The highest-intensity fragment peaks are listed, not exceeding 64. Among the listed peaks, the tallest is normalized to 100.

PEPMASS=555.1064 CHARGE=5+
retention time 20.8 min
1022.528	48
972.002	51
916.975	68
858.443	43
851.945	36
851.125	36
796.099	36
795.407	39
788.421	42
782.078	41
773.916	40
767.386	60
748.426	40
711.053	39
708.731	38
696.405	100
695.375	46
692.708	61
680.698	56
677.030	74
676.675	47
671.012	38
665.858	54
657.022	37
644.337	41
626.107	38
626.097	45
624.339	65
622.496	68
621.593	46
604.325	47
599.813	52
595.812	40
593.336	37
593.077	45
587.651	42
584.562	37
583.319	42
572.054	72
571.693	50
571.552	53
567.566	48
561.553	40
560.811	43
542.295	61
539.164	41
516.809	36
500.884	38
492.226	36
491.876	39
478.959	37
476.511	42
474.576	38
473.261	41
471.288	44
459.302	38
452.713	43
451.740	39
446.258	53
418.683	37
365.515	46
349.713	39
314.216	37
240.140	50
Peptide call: IQKTPQIQVYSRHPPENGKPNILN [tentative, 45%] or LAGKLSTDDLNSLIAHAHRRIDQLN [doubtful, 15%] or another sequence or form [tentative, 40%]
Explained peaks for the leading candidate: 349.713 (y6 2+) | 692.708 (y18 3+) | 471.288 (b4) | 696.405 (b6)

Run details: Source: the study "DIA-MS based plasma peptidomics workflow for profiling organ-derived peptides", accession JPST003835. Sample organism: Mus musculus. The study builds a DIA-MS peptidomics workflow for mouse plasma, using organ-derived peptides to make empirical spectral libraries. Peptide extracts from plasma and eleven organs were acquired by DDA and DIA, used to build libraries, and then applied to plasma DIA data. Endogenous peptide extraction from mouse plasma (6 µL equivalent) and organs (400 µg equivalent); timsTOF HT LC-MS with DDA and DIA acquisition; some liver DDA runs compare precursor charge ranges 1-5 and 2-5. Sample details: material: liver; extract: endogenous peptide extract. No digest: the peptides were measured without adding a protease. MS/MS acquired on timsTOF HT.